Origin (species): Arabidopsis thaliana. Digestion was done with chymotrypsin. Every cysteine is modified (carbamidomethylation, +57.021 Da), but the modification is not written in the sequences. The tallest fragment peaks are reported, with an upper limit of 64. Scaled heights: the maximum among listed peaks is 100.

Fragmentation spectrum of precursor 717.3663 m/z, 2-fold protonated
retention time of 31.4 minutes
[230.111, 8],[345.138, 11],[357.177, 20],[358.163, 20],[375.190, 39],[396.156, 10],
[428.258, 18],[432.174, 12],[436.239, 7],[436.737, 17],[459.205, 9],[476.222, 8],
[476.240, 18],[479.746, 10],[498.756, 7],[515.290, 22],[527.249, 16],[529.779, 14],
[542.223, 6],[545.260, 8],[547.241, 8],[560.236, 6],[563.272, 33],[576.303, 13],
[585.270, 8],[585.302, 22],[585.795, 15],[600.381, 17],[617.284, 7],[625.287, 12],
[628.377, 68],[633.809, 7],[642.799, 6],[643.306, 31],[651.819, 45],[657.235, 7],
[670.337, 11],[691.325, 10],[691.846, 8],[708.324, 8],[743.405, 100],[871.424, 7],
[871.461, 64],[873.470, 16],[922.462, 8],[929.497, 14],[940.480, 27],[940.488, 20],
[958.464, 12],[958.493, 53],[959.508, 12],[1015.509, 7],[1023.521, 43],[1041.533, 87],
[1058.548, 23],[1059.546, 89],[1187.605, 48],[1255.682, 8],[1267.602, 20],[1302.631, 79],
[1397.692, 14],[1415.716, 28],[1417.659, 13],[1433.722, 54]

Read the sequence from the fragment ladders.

The neutral mass is 1432.718 Da for the 2+ precursor at m/z 717.3663.

With water plus a proton (19.018) as the starting point, the y ladder from the C-terminus reads:
y? 375.190: +356.172 = residues not identified by this step
y? 476.240: +101.050 = T
y? 563.272: +87.032 = S
y? 691.325: +128.053 = Q
Whole peptide (MH+) minus the last y ion: 742.40 = residues not identified by this step

Take a proton (1.007) as the start and read the b series from the N-terminus:
b? 428.258: +427.251 = residues not identified by this step
b? 515.290: +87.032 = S
b? 628.377: +113.087 = L/I
b? 743.405: +115.028 = D
b? 871.461: +128.056 = Q
b? 958.493: +87.032 = S
b? 1059.546: +101.053 = T
b? 1187.605: +128.059 = Q
b? 1302.631: +115.026 = D
The whole peptide (MH+ - H2O) lies 113.08 above the last b ion, matching L/I

That gives <gap 427.251>SLDQSTQDL; these steps do not settle the rest. L stands for leucine or isoleucine, which have the same mass.

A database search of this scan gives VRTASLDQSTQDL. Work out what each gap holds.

VRTA accounts for the 427.251 gap (calc. 427.254).
Calculated mass 1432.716 Da; observed 1432.718 Da.

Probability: 99%
Assigned peaks: b7 at 743.41, b10 at 1059.55, b10-H2O at 1041.53, b12 at 1302.63, b6 at 628.38, b8 at 871.46, precursor at 1433.72, b9 at 958.49, b11 at 1187.61, b12^2 at 651.82, y3 at 375.19, y5 at 563.27, b12-NH3^2 at 643.31, b5 at 515.29, b11-H2O^2 at 585.30, y3-NH3 at 358.16, y3-H2O at 357.18, b9-H2O at 940.49, b4 at 428.26, y4 at 476.24, a6 at 600.38, b11-NH3^2 at 585.80, internal-DQST at 432.17, y6 at 691.33, b9^2 at 479.75, y4-NH3 at 459.21, y5-H2O at 545.26, b8^2 at 436.24